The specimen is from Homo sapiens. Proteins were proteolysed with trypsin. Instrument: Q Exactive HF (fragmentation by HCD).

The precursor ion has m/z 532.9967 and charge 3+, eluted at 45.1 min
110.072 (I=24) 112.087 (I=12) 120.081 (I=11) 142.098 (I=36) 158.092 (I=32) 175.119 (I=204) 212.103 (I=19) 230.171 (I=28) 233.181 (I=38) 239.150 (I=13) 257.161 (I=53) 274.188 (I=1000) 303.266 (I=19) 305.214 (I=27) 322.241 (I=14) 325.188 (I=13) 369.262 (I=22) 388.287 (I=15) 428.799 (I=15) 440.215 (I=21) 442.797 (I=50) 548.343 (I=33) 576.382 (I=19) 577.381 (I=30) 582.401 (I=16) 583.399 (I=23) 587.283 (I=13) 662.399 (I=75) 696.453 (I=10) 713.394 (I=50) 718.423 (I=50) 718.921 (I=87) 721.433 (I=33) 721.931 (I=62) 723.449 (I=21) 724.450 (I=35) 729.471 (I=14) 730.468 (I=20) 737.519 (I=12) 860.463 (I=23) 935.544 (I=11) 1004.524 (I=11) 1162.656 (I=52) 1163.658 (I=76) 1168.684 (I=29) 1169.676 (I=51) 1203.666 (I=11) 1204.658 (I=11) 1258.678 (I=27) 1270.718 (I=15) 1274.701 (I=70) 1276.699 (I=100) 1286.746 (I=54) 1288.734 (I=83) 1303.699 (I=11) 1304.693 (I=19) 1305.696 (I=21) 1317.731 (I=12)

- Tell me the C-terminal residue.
  R, that is, arginine.

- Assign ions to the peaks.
  175.119 y1
274.188 y2
713.394 y6
860.463 y7
737.519 b1
369.262 b1^2+
442.797 b2^2+
548.343 b4^2+
662.399 b6^2+
158.092 y1-17
257.161 y2-17
212.103 int(PN)
325.188 int(PNI)
440.215 int(PNID)
112.087 R-17 immonium
120.081 F immonium
305.214 cleaved tag

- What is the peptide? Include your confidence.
  [+304.2071]-K[+304.2071]FPNIDVR, 95%

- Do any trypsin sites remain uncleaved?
  1 found, after K1.